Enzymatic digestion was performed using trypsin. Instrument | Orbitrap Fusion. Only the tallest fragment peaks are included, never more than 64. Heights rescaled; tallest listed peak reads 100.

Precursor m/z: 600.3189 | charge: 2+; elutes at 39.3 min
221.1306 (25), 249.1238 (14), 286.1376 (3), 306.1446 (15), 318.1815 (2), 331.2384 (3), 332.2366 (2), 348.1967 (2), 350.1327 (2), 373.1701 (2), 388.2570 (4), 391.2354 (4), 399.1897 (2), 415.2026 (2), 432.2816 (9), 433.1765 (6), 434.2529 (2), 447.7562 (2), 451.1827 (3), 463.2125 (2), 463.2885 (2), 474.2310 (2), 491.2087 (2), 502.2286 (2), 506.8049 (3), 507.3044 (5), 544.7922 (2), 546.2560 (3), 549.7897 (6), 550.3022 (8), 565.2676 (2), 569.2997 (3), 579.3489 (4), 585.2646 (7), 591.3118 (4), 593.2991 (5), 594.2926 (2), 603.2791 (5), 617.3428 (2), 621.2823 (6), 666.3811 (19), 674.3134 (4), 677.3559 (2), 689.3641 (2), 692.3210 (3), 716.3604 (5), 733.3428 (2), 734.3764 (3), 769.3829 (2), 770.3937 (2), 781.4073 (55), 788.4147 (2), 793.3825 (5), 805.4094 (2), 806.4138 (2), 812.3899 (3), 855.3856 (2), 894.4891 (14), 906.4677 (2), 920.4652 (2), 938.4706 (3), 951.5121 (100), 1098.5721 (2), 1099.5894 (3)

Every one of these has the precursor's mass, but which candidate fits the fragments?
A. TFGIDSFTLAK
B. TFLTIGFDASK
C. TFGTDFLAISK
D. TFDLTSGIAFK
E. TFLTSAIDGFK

A: TFGIDSFTLAK. b and y ions matched in the spectrum: 13 for A, 4 for B, 7 for C, 5 for D and 5 for E.

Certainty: 99%
Matched peaks:
ion	m/z
a2+	221.1306
b2+	249.1238
int. GID	286.1376
b3+	306.1446
int. FGI	318.1815
y3+	331.2384
int. DSF	350.1327
int. GIDS	373.1701
y4+	432.2816
y8++	447.7562
int. DSFT	451.1827
y10++	549.7897
y5+	579.3489
precursor-H2O++	591.3118
b6-H2O+	603.2791
b6+	621.2823
y6+	666.3811
y7+	781.4073
y8+	894.4891
y9+	951.5121
y10+	1098.5721